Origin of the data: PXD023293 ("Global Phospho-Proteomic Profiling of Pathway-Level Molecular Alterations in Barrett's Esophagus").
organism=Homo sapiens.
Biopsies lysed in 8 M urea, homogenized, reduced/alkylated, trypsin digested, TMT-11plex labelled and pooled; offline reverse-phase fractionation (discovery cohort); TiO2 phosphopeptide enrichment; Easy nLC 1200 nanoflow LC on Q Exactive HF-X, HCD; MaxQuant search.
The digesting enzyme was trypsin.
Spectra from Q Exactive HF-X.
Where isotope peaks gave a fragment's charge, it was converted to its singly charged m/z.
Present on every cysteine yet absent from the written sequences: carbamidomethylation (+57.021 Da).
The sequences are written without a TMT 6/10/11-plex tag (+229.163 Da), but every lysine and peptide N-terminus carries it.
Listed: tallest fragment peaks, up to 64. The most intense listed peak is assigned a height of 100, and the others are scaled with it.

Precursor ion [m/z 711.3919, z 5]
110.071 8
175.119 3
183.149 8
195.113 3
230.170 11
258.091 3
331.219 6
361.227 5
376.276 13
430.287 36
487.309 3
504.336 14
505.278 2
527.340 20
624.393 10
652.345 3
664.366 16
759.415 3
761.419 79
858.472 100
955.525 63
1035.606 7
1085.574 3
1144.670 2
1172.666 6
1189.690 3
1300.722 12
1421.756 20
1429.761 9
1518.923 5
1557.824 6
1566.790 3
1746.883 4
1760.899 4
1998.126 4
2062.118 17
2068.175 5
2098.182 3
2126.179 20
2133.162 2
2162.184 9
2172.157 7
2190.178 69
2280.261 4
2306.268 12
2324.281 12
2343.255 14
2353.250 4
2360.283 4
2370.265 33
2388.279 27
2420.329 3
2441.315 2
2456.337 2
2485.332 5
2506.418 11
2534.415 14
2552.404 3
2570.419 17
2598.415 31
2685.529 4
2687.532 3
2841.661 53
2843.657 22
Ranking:
#1 TVPPPVNTHQEQM[Oxidation]KQPTPLPPPCQK | 99%
Modified residues: oxidation on M13; Elemental formula: C149[13C]12H261N38[15N]3O44S2; Theoretical neutral mass: 3551.9201 Da; Precursor mass error: +0.8 ppm; Backbone bonds with an ion: 19 of 24; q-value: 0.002; Protein: Involucrin (IVL, P07476); Residues: 22-46; Organism: Homo sapiens; Observed mass: 3551.923 Da; Order taken from the database: P5-T8, M13-K14, P16-T17
Identified fragments: 376.276 -> y_1 +K, 504.336 -> y_2 +Q, 664.366 -> y_3 +C, 761.419 -> y_4 +P, 858.472 -> y_5 +P, 955.525 -> y_6 +P, 331.219 -> b_1 +T, 430.287 -> b_2 +V, 527.340 -> b_3 +P, 624.393 -> b_4 +P, 1035.606 -> b_8, 1172.666 -> b_9 +H, 1300.722 -> b_10 +Q, 1429.761 -> b_11 +E, 1557.824 -> b_12 +Q, 2062.118 -> b_14 +M[Oxidation]K, 2190.178 -> b_15 +Q, 2388.279 -> b_17 +PT, 2485.332 -> b_18 +P, 2598.415 -> b_19 +L, 487.309 -> y_2-NH3, 1998.126 -> b_14-CH4SO, 2126.179 -> b_15-CH4SO, 2172.157 -> b_15-H2O, 2324.281 -> b_17-CH4SO, 2370.265 -> b_17-H2O, 2534.415 -> b_19-CH4SO, 1144.670 -> a_9, 2162.184 -> a_15, 2360.283 -> a_17, 2570.419 -> a_19, 195.113 -> int(PP), 258.091 -> int(PC), 505.278 -> int(PPPVN), 110.071 -> H immonium, 230.170 -> intact tag